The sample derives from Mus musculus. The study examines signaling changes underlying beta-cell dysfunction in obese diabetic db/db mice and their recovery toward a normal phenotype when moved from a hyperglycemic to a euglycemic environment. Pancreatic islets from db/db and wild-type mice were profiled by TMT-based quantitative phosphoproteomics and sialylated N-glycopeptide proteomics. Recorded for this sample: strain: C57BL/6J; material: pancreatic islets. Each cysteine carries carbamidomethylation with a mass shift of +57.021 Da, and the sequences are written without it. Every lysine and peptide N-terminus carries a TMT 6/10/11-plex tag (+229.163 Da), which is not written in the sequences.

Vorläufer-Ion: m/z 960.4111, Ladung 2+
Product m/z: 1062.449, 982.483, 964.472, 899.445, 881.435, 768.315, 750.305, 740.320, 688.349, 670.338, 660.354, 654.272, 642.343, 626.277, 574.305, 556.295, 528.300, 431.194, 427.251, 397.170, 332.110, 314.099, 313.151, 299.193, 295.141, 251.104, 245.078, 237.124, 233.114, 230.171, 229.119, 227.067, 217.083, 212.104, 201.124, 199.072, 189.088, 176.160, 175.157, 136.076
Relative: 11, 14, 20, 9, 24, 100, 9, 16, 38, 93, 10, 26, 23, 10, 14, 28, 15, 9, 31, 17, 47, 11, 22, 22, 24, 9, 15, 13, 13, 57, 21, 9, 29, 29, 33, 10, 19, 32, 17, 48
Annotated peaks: {"136.076": "Imm-Y", "189.088": "int(SE-28)", "199.072": "int(SE-18)", "201.124": "int(DL-28)", "212.104": "int(NP)", "217.083": "int(SE)", "227.067": "int(ED-18)", "229.119": "int(DL)", "230.171": "intact tag", "233.114": "y2", "245.078": "int(ED)", "251.104": "int(YS)", "295.141": "int(PNT-18)", "313.151": "int(PNT)", "314.099": "int(SED-18)", "332.110": "int(SED)", "397.170": "b1", "427.251": "b2-98", "556.295": "b3-98", "626.277": "a3", "654.272": "b3", "670.338": "b4-98", "740.320": "a4", "750.305": "b4-18", "768.315": "b4", "881.435": "b6-98", "982.483": "b7-98", "1062.449": "b7-18"}
Peptide call: S(ph)QENPNTYSEDLDV
Estimated probability: 0.99
Modified residues: phosphorylation on S1; Calculated monoisotopic mass: 1918.8036 Da; Mass error: +2.1 ppm; Intensity explained: 78%; Bonds covered: 4 of 13; Source protein: Proenkephalin-B (Pdyn, O35417); Position in protein: 235-248; Protein's organism: Mus musculus; Order taken from the database: Q2-E3, P5-L12, D13-V14